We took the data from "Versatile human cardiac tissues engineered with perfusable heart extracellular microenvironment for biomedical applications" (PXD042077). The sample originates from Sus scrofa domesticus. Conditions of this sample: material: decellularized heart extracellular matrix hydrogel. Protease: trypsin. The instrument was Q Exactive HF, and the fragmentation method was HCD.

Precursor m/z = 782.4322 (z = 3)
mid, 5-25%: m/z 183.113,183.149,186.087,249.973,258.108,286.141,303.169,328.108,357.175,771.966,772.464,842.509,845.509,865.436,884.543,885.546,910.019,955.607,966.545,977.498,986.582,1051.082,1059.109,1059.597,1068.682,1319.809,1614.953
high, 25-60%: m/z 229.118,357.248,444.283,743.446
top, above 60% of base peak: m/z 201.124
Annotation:
  186.087 internal GQ
  201.124 a_2
  229.118 b_2
  258.108 internal EQ
  286.141 b_3
  357.248 y_3
  444.283 y_4
  743.446 y_6
  771.966 y_13-H2O²⁺
  772.464 y_13-NH3²⁺
  842.509 y_7
  910.019 y_15²⁺
  955.607 y_8
  966.545 y_16²⁺
  1059.109 y_18²⁺
  1068.682 y_9
  1319.809 y_11
Best hit: DLGQLEEQLNHLLVWLSPIK (99%)
Formula: C108H173N27O31
Precursor error: -1.8 ppm
Share of listed intensity explained: 72%
Bond coverage: 11 of 19